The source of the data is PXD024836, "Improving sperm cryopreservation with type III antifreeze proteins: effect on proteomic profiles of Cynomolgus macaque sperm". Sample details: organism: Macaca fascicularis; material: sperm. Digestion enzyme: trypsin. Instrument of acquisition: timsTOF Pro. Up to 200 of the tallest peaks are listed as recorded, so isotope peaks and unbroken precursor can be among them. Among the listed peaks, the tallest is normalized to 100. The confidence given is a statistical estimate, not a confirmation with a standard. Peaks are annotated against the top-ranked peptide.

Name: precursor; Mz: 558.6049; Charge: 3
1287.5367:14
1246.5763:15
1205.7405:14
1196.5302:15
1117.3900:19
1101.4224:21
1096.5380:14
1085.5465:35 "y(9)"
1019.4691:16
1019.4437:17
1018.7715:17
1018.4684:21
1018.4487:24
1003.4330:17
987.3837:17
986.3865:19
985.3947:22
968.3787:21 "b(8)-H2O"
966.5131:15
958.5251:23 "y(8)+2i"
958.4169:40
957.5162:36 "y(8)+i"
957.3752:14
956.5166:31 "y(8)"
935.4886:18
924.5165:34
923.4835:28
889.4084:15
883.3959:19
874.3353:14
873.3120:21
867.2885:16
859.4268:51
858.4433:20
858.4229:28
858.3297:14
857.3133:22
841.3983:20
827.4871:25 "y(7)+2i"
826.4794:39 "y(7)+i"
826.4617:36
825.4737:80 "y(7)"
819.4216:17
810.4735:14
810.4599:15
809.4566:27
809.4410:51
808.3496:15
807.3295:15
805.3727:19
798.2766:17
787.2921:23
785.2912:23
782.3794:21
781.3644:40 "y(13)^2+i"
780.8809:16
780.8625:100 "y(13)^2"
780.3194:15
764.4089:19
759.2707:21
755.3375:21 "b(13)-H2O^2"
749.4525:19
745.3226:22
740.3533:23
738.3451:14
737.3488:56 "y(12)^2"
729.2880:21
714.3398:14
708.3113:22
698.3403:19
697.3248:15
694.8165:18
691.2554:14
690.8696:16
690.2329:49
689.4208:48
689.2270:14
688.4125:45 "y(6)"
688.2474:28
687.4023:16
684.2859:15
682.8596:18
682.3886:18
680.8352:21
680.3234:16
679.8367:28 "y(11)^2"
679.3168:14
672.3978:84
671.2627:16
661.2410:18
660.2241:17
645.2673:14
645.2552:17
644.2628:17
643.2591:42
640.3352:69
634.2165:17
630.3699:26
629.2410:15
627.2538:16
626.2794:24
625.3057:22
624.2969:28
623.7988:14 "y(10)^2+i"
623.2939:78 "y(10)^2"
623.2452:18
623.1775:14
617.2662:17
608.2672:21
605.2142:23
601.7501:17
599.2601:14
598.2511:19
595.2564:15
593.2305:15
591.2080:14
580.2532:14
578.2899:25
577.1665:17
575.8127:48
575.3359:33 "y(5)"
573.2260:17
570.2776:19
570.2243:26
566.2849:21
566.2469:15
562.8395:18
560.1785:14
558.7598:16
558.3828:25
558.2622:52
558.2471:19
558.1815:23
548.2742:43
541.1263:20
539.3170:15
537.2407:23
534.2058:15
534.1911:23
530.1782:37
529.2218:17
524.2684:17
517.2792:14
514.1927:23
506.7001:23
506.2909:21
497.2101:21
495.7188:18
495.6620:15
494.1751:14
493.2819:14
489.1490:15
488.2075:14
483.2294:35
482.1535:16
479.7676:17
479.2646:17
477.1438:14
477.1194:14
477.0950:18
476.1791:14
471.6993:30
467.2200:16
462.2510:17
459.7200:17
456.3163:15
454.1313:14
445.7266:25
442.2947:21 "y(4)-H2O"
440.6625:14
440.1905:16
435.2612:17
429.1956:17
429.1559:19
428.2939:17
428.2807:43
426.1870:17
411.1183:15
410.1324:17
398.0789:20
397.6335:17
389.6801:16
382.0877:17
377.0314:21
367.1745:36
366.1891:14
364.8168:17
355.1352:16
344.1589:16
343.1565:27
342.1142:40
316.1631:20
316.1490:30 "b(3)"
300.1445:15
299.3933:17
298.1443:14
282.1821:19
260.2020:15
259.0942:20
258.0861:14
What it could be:
1. ISDLC(cam)EMHIDTVLK: 0.99
PTMs: carbamidomethylation on C5
Mass error: -14.1 ppm
Matched intensity: 17%
Bond coverage: 9 of 13
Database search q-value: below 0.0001
Neutral mass: 1672.793 Da
Residues whose order the peaks leave open: D10-K14